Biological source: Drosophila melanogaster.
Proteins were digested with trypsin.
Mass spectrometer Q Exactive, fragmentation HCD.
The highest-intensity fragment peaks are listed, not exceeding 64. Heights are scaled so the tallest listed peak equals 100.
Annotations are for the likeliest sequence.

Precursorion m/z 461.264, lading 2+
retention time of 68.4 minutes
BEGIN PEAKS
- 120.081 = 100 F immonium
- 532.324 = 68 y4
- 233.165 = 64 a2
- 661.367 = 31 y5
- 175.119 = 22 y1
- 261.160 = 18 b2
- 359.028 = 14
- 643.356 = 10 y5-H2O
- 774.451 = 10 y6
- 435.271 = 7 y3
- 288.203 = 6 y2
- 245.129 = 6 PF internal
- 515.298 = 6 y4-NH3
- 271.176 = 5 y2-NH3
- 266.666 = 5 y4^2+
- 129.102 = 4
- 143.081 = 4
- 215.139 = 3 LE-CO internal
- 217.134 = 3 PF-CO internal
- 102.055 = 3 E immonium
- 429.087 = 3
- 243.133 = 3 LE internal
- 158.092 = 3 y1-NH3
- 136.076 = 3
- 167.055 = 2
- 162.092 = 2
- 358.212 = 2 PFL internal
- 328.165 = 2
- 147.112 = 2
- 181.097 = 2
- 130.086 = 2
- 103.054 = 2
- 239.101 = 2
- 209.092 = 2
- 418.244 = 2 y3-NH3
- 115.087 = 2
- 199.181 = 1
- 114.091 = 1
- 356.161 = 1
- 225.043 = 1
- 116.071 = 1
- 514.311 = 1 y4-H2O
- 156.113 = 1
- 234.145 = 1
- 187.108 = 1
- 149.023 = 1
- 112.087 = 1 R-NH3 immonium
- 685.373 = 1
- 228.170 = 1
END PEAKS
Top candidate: FLEPFLR
Confidence in the match: 0.99
Formula: C46H68N10O10 | Cleavages seen: 6 of 6 | Neutral mass: 920.513 Da